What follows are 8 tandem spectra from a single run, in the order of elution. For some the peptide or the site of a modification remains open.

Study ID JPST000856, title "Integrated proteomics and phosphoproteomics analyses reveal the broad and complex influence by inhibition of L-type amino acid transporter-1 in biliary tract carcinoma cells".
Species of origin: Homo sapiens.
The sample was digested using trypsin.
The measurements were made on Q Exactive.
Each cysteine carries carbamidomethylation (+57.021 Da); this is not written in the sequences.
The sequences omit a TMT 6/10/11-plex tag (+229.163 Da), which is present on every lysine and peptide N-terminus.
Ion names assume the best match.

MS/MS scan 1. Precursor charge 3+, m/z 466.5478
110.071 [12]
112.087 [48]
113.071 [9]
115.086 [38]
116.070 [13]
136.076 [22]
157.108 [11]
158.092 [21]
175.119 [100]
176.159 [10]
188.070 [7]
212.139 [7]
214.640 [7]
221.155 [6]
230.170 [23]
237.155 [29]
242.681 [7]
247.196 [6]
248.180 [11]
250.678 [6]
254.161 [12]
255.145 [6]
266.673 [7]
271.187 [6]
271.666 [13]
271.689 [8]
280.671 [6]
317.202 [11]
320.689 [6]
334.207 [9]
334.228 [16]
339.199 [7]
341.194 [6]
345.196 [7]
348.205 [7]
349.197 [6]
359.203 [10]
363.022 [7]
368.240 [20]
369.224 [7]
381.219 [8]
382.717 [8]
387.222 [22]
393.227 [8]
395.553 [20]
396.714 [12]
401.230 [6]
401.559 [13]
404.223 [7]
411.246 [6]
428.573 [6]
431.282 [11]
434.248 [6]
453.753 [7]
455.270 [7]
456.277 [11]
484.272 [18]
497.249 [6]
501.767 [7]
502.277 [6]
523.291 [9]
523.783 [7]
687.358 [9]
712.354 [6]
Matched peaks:
- 175.119: y1 +R
- 214.640: y3^2 +PR
- 317.202: b1 +S
- 237.155: b2^2 +R
- 157.108: y1-18
- 158.092: y1-17
- 411.246: y3-17
- 456.277: b2-17
- 271.666: b3-98^2
- 112.087: Imm-R-17
- 136.076: Imm-Y
- 230.170: whole tag
Possible sequences:
#1 SRS(ph)YS(ph)PRR (toss-up)
#2 SRSY(ph)S(ph)PRR (long shot)
#3 SRS(ph)Y(ph)SPRR (long shot)
The fragments leave the site open.

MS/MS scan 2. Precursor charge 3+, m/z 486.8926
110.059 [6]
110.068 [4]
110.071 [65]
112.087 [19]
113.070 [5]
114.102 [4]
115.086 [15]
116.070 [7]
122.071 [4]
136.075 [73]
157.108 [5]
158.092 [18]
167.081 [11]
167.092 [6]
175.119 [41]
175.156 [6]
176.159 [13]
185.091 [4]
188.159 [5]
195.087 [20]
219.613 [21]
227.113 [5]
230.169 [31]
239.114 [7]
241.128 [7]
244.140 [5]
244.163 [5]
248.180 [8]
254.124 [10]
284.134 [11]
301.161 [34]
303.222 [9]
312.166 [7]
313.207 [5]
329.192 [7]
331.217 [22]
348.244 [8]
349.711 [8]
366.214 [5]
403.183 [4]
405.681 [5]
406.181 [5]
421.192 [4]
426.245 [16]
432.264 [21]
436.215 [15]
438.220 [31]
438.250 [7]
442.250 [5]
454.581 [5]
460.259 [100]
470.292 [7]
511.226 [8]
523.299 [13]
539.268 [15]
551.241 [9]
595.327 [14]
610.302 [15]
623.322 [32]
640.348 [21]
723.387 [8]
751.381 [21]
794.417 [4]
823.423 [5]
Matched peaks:
- 175.119: y1 +R
- 331.217: b1 +T
- 460.259: b2 +E
- 623.322: b3 +Y
- 751.381: b4 +Q
- 157.108: y1-18
- 158.092: y1-17
- 244.140: y2-98
- 301.161: y3-98
- 438.220: y4-98
- 219.613: y4-98^2
- 539.268: y5-98
- 610.302: y6-98
- 442.250: b2-18
- 303.222: a1
- 432.264: a2
- 595.327: a3
- 723.387: a4
- 167.092: int(HG-28)
- 195.087: int(HG)
- 239.114: int(TH)
- 110.071: Imm-H
- 112.087: Imm-R-17
- 136.075: Imm-Y
- 230.169: whole tag
Possible sequences:
#1 TEYQATHGS(ph)R (near certain)
Molecular formula: C55[13C]4H93N17[15N]O23P

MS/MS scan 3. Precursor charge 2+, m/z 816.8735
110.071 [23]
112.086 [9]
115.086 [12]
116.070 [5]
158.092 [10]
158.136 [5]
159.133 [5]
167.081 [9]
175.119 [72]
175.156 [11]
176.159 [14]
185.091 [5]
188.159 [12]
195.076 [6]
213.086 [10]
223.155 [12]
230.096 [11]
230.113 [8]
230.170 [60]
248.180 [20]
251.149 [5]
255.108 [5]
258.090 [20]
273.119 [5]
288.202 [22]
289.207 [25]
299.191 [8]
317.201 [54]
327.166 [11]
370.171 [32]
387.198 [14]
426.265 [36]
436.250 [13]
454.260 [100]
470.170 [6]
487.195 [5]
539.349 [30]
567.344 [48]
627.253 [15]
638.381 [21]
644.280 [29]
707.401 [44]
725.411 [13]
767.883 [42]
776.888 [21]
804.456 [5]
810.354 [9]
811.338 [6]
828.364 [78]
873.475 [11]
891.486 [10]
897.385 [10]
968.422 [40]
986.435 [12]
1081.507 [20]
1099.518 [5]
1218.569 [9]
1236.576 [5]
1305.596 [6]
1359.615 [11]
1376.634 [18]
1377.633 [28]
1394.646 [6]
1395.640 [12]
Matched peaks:
- 175.119: y1 +R
- 387.198: y3 +PD
- 644.280: y5 +PC
- 828.364: y7 +PS
- 317.201: b1 +S
- 454.260: b2 +H
- 567.344: b3 +I
- 638.381: b4 +A
- 158.092: y1-17
- 273.119: y2-17
- 370.171: y3-17
- 627.253: y5-17
- 810.354: y7-18
- 811.338: y7-17
- 897.385: y8-98
- 968.422: y9-98
- 1081.507: y10-98
- 1218.569: y11-98
- 436.250: b2-18
- 707.401: b5-98
- 804.456: b6-98
- 891.486: b7-98
- 289.207: a1
- 426.265: a2
- 539.349: a3
- 767.883: p-98^2
- 167.081: int(PS-18)
- 185.091: int(PS)
- 213.086: int(PD)
- 223.155: int(HI-28)
- 230.096: int(PC-28)
- 251.149: int(HI)
- 258.090: int(PC)
- 470.170: int(PCPD)
- 110.071: Imm-H
- 112.086: Imm-R-17
- 230.170: whole tag
Possible sequences:
#1 SHIAS(ph)PSPCPDR (very likely)
Molecular formula: C62[13C]4H107N19[15N]O24PS

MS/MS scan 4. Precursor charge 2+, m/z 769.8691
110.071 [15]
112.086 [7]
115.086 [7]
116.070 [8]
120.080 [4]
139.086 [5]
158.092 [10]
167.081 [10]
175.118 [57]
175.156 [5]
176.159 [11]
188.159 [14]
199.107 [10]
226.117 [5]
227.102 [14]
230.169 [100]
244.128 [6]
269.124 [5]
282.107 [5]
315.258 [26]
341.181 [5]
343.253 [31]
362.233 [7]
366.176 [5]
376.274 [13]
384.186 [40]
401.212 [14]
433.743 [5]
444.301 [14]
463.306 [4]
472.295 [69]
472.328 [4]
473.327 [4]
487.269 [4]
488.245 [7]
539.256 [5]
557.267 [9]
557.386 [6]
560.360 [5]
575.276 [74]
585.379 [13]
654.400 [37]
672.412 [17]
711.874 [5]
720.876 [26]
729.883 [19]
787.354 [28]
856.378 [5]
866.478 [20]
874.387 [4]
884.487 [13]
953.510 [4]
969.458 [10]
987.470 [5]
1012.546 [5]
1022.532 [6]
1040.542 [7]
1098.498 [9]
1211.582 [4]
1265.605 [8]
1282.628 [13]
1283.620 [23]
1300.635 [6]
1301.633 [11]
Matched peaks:
- 175.118: y1 +R
- 401.212: y3 +PE
- 488.245: y4 +S
- 575.276: y5 +S
- 787.354: y7 +PD
- 343.253: b1 +L
- 472.295: b2 +E
- 585.379: b3 +I
- 158.092: y1-17
- 384.186: y3-17
- 557.267: y5-18
- 856.378: y8-98
- 969.458: y9-98
- 1098.498: y10-98
- 654.400: b4-98
- 866.478: b6-98
- 953.510: b7-98
- 1040.542: b8-98
- 315.258: a1
- 444.301: a2
- 557.386: a3
- 720.876: p-98^2
- 199.107: int(PE-28)
- 227.102: int(PE)
- 112.086: Imm-R-17
- 230.169: whole tag
Possible sequences:
#1 LEIS(ph)PDSSPER (near certain)
Molecular formula: C59[13C]4H105N15[15N]O26P

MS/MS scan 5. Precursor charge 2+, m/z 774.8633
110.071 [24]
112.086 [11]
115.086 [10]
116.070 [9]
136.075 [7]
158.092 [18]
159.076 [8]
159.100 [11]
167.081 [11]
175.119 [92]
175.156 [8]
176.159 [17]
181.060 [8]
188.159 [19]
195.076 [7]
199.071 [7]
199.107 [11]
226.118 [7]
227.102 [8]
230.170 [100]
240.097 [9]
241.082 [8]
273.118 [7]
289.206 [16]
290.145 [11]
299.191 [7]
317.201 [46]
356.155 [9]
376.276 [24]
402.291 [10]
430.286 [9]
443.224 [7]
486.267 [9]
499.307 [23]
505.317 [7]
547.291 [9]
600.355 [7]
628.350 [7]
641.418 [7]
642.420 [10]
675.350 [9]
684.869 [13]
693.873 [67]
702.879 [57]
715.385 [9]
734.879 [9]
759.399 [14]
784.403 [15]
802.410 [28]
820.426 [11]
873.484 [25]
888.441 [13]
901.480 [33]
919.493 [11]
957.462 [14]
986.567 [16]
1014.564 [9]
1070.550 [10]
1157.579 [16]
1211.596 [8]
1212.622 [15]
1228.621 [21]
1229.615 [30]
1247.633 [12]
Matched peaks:
- 175.119: y1 +R
- 290.145: y2 +D
- 317.201: b1 +S
- 430.286: b2 +L
- 158.092: y1-17
- 273.118: y2-17
- 486.267: y4-64
- 759.399: y7-64
- 888.441: y8-64
- 499.307: b3-98
- 628.350: b4-98
- 715.385: b5-98
- 802.410: b6-98
- 901.480: b7-98
- 1014.564: b8-98
- 289.206: a1
- 402.291: a2
- 112.086: Imm-R-17
- 230.170: whole tag
Possible sequences:
#1 SLS(ph)ESSVIM(ox)DR (likely)
#2 SLSES(ph)SVIM(ox)DR (long shot)
#3 SLSESS(ph)VIM(ox)DR (long shot)
The fragments leave the site open.

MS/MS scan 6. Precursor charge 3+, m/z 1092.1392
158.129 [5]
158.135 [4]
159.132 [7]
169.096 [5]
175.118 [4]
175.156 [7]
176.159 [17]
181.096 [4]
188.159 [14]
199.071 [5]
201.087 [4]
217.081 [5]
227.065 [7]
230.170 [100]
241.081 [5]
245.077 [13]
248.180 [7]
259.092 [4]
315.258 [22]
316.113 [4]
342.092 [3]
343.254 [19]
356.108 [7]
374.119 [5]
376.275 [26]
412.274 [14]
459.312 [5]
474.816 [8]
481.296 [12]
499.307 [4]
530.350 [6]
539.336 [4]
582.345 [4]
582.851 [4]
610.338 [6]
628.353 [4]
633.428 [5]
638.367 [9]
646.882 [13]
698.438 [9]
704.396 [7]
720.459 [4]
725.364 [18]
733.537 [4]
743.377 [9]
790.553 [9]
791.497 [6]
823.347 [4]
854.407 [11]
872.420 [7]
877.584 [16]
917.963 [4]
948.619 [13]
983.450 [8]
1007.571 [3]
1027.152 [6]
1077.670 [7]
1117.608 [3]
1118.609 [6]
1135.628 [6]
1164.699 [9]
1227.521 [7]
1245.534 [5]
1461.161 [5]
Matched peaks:
- 376.275: y1 +K
- 733.537: y2 +K
- 790.553: y3 +G
- 877.584: y4 +S
- 948.619: y5 +A
- 474.816: y5^2
- 1077.670: y6 +E
- 539.336: y6^2
- 343.254: b1 +L
- 412.274: b2-98
- 499.307: b3-98
- 628.353: b4-98
- 743.377: b5-98
- 823.347: b5-18
- 872.420: b6-98
- 1245.534: b9-98
- 315.258: a1
- 316.113: int(DEA)
- 356.108: int(EDE-18)
- 374.119: int(EDE)
- 230.170: whole tag
Possible sequences:
#1 LS(ph)SEDEEEDEAEDDQS(ph)EASGKK (very likely)
#2 LSS(ph)EDEEEDEAEDDQS(ph)EASGKK (long shot)
The fragments leave the site open.
Molecular formula: C118[13C]12H209N28[15N]3O62P2

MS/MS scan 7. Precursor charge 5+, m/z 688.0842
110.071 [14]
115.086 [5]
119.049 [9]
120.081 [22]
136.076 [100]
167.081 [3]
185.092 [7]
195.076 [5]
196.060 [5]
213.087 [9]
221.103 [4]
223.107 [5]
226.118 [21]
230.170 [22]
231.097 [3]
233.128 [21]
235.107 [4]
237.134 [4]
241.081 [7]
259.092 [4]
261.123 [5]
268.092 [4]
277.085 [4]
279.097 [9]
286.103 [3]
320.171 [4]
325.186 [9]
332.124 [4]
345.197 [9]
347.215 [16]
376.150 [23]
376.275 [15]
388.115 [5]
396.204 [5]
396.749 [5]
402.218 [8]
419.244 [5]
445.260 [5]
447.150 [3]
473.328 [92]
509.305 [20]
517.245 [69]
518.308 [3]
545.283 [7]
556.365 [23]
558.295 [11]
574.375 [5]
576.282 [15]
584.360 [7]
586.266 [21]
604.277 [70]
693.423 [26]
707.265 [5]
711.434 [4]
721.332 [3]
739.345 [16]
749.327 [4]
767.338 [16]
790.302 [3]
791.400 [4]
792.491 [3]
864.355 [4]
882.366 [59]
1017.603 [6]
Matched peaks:
- 376.275: y1 +K
- 473.328: y2 +P
- 791.400: y4 +HT(ph)
- 396.204: y4^2
- 558.295: y7^2 +PQV
- 345.197: b1 +D
- 402.218: b2 +G
- 517.245: b3 +D
- 604.277: b4 +S
- 767.338: b5 +Y
- 882.366: b6 +D
- 556.365: y3-98
- 693.423: y4-98
- 347.215: y4-98^2
- 792.491: y5-98
- 396.749: y5-98^2
- 1017.603: y7-98
- 509.305: y7-98^2
- 586.266: b4-18
- 749.327: b5-18
- 864.355: b6-18
- 576.282: a4
- 739.345: a5
- 185.092: int(DP-28)
- 213.087: int(DP)
- 226.118: int(PQ)
- 231.097: int(TE)
- 235.107: int(FS)
- 237.134: int(VH)
- 241.081: int(EE-18)
- 259.092: int(EE)
- 277.085: int(EM(ox))
- 279.097: int(YD)
- 325.186: int(PQV)
- 376.150: int(YDP)
- 110.071: Imm-H
- 120.081: Imm-F
- 136.076: Imm-Y
- 230.170: whole tag
Possible sequences:
#1 DGDSYDPY(ph)DFSDTEEEM(ox)PQVHT(ph)PK (toss-up)
#2 DGDSYDPYDFS(ph)DTEEEM(ox)PQVHT(ph)PK (long shot)
#3 DGDSYDPYDFSDT(ph)EEEM(ox)PQVHT(ph)PK (long shot)
The fragments leave the site open.

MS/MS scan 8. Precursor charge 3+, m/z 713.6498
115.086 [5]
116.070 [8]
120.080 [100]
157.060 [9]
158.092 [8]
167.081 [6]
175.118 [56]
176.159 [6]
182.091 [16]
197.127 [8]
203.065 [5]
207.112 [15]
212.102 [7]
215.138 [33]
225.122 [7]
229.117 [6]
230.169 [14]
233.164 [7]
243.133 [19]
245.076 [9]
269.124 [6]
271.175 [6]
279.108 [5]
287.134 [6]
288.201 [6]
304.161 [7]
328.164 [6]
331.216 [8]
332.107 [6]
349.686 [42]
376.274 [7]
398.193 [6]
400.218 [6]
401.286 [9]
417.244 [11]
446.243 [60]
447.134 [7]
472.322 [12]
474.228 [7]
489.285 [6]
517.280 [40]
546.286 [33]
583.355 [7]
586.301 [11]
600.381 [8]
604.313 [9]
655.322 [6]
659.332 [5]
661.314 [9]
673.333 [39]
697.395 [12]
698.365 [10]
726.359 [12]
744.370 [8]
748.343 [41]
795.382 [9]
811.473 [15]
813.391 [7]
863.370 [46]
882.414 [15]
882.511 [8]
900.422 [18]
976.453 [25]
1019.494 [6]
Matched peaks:
- 175.118: y1 +R
- 304.161: y2 +E
- 417.244: y3 +L
- 546.286: y4 +E
- 661.314: y5 +D
- 748.343: y6 +S
- 863.370: y7 +D
- 976.453: y8 +L
- 331.216: b1 +T
- 446.243: b2 +D
- 517.280: b3 +A
- 604.313: b4 +S
- 158.092: y1-17
- 287.134: y2-17
- 400.218: y3-17
- 586.301: b4-18
- 673.333: b5-98
- 744.370: b6-98
- 489.285: a3
- 203.065: int(DS)
- 215.138: int(EL-28)
- 225.122: int(EL-18)
- 229.117: int(LD)
- 243.133: int(EL)
- 245.076: int(DE)
- 332.107: int(SDE)
- 447.134: int(DSDE)
- 120.080: Imm-F
- 230.169: whole tag
Possible sequences:
#1 TDASS(ph)ASSFLDSDELER (toss-up)
#2 TDASSAS(ph)SFLDSDELER (long shot)
#3 TDASSASS(ph)FLDSDELER (long shot)
The fragments leave the site open.